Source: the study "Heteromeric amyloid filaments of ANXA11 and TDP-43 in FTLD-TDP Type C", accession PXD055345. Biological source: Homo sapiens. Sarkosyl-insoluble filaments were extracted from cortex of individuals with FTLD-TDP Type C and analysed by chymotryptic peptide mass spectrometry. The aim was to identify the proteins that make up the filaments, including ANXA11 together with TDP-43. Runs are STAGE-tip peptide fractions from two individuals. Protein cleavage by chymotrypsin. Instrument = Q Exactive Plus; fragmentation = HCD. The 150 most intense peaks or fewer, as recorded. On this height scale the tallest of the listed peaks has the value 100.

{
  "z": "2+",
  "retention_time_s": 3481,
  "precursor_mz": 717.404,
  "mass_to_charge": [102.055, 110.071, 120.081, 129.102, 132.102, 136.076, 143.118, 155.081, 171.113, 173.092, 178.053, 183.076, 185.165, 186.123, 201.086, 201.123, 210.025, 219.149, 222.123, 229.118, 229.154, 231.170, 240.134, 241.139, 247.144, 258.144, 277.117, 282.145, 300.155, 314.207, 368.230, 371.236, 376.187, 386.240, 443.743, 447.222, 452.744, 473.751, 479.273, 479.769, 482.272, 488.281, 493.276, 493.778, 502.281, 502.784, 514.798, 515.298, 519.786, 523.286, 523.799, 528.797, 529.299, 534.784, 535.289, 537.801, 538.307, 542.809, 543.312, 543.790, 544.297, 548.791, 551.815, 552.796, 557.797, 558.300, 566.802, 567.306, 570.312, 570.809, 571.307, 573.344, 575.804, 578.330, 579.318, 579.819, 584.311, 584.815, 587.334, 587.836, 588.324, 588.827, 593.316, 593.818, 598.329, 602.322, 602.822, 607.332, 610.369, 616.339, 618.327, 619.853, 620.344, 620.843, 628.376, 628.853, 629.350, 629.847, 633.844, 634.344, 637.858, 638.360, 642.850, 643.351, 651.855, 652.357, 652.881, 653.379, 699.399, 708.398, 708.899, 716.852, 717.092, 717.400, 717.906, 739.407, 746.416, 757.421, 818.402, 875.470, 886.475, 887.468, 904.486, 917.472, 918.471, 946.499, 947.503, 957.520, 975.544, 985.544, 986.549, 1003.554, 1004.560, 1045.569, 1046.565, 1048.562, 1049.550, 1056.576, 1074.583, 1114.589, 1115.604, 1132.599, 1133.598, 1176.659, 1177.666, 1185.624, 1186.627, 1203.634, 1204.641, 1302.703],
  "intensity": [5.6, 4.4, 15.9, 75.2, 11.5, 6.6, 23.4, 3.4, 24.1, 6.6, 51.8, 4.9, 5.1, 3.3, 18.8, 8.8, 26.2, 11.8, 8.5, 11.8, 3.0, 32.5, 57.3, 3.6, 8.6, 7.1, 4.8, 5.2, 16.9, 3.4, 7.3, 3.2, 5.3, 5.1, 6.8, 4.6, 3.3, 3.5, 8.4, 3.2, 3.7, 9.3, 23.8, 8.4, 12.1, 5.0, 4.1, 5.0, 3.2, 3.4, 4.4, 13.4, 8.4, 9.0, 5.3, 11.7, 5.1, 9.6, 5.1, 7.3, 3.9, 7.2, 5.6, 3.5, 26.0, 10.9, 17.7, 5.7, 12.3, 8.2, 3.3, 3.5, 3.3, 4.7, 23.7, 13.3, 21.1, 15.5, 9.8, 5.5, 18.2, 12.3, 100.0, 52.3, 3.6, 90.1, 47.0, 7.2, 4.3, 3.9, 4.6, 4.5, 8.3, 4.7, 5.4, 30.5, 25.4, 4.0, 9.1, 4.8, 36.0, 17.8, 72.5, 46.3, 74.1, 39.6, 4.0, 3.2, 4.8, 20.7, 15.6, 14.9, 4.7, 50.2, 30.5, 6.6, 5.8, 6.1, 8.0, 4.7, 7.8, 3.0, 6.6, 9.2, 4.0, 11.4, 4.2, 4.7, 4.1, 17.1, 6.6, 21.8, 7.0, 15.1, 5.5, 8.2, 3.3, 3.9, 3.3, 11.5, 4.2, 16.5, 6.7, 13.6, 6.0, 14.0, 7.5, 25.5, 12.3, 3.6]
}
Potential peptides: {"EKKGGKEFVEAVL": "near certain"}
Mods: none; Explained intensity: 63%; Backbone bonds with an ion: 10 of 12; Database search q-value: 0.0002; Protein: Core histone macro-H2A.1 (MACROH2A1, O75367); Taxon: Homo sapiens; Neutral mass: 1432.793 Da; Residues the ladder does not order: G4-K6
Assigned peaks: 593.32: b11-H2O^2, 602.32: b11^2, 651.86: b12^2, 642.85: b12-H2O^2, 240.13: b2-H2O, 593.82: b11-H2O^2 isotope, 717.40: parent^2, 602.82: b11^2 isotope, 643.35: b12-H2O^2 isotope, 652.36: b12^2 isotope, 231.17: y2, 717.91: parent^2 isotope, 557.80: b10-H2O^2, 1203.63: b11, 171.11: int. AV, 493.28: b9-H2O^2, 143.12: int. AV-CO, 1003.55: b9, 708.40: parent-H2O^2, 201.09: int. EA, 566.80: b10^2, 985.54: b9-H2O, 300.16: int. VEA, 1132.60: b10, 120.08: Imm-F, 708.90: parent-H2O^2 isotope, 1185.62: b11-H2O, 1176.66: y11, 1204.64: b11 isotope, 502.28: b9^2, 229.12: int. VE, 219.15: int. FV-CO, 132.10: y1, 1114.59: b10-H2O, 558.30: b10-H2O^2 isotope, 201.12: int. VE-CO, 247.14: int. FV, 493.78: b9-H2O^2 isotope, 1048.56: y10, 886.48: b8-H2O, 1186.63: b11-H2O isotope, 368.23: b3-H2O, 258.14: b2, 1004.56: b9 isotope, 443.74: b8-H2O^2, 1133.60: b10 isotope, 739.41: b7-H2O, 986.55: b9-H2O isotope, 904.49: b8, 173.09: int. EA-CO, 757.42: b7, 1177.67: y11 isotope, 567.31: b10^2 isotope, 102.06: a1, 628.38: b6, 376.19: int. EFV, 282.15: int. VEA-H2O, 386.24: b3, 502.78: b9^2 isotope, 183.08: int. EA-H2O, 277.12: int. EF, 447.22: int. FVEA, 610.37: b6-H2O, 652.88: y12^2, 482.27: b5-H2O, 241.14: b2-H2O isotope, 1302.70: b12, 452.74: b8^2, 186.12: int. KG, 653.38: y12^2 isotope